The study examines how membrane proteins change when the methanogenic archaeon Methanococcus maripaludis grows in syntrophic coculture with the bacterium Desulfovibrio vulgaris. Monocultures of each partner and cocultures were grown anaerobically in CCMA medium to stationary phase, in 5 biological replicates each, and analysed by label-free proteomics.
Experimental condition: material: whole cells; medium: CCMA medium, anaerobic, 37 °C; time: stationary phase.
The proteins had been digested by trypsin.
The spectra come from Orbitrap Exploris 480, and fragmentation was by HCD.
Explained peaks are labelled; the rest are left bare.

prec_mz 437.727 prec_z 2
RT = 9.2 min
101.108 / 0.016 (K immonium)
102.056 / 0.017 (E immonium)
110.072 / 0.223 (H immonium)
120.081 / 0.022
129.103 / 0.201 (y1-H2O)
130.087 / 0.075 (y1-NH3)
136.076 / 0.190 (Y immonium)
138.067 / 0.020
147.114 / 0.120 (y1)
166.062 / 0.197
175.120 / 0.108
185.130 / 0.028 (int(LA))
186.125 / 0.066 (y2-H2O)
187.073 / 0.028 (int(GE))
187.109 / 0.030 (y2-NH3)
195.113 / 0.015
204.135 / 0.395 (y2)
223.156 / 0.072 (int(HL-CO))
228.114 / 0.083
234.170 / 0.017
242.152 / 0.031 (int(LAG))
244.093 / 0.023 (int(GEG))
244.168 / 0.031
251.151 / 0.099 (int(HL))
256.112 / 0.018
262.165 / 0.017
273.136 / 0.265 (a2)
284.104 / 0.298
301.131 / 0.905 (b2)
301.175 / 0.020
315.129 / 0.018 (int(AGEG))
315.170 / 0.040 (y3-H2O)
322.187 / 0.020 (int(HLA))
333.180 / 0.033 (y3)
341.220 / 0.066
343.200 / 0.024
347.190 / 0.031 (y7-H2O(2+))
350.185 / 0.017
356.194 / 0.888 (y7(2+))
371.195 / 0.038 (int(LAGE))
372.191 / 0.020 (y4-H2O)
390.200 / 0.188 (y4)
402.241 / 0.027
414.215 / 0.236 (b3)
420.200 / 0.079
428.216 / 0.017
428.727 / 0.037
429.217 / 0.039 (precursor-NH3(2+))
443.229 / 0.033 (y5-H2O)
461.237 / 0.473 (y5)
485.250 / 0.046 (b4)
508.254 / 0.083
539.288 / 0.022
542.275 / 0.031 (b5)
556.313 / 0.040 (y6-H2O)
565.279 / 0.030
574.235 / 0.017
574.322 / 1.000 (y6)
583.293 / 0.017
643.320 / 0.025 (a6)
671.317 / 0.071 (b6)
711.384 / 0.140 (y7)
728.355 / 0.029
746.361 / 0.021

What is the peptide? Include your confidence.
YHLAGEGK
Confidence: almost certain, 99%